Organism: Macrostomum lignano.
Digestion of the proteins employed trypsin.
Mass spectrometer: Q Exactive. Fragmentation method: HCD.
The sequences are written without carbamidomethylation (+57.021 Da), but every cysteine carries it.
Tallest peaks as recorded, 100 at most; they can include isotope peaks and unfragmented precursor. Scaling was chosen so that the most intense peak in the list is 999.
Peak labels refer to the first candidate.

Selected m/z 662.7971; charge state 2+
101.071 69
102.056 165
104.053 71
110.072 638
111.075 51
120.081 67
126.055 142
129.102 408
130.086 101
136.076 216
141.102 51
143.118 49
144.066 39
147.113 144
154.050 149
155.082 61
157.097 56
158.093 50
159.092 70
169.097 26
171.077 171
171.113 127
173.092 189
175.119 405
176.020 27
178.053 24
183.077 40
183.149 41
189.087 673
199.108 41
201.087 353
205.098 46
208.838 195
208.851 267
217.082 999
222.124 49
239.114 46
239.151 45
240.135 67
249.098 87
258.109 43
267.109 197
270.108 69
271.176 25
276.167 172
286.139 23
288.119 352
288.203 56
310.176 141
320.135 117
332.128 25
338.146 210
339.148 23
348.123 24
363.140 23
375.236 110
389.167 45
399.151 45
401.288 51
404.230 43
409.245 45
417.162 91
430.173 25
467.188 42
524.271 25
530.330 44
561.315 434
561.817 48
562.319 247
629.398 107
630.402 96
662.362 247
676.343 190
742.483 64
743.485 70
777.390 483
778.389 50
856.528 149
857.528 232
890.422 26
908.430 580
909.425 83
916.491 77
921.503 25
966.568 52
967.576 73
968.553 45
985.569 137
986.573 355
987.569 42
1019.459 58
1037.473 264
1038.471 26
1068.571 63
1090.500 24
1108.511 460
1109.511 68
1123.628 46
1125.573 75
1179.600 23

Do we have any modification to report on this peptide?
Modifications to report: none.

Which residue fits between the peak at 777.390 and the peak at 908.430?
Measured gap 131.040 versus residue mass 131.040: a match to methionine (M).

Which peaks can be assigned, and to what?
175.119 (y_1); 276.167 (y_2); 375.236 (y_3); 561.315 (y_4); 676.343 (y_5); 777.390 (y_6); 908.430 (y_7); 1037.473 (y_8); 1108.511 (y_9); 217.082 (b_2); 288.119 (b_3); 417.162 (b_4); 158.093 (y_1-NH3); 890.422 (y_7-H2O); 1019.459 (y_8-H2O); 1090.500 (y_9-H2O); 270.108 (b_3-H2O); 399.151 (b_4-H2O); 189.087 (a_2); 389.167 (a_4); 173.092 (internal EA-CO); 183.077 (internal EA-H2O); 201.087 (internal EA); 332.128 (internal AEM); 348.123 (internal MTD); 102.056 (E immonium); 104.053 (M immonium); 159.092 (W immonium); 562.319 (y_4 13C); 778.389 (y_6 13C); 1038.471 (y_8 13C); 1109.511 (y_9 13C)

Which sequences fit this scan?
SEAEMTDWVTR
Certainty: very high, 99%
Other candidates: n/a

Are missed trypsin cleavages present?
There are none.

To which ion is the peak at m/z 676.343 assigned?
Peak at m/z 676.343, assigned y_5: the last 5 residues (DWVTR), charge 1+.

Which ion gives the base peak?
The peak at m/z 217.082 is b_2: the first 2 residues (SE), charge 1+.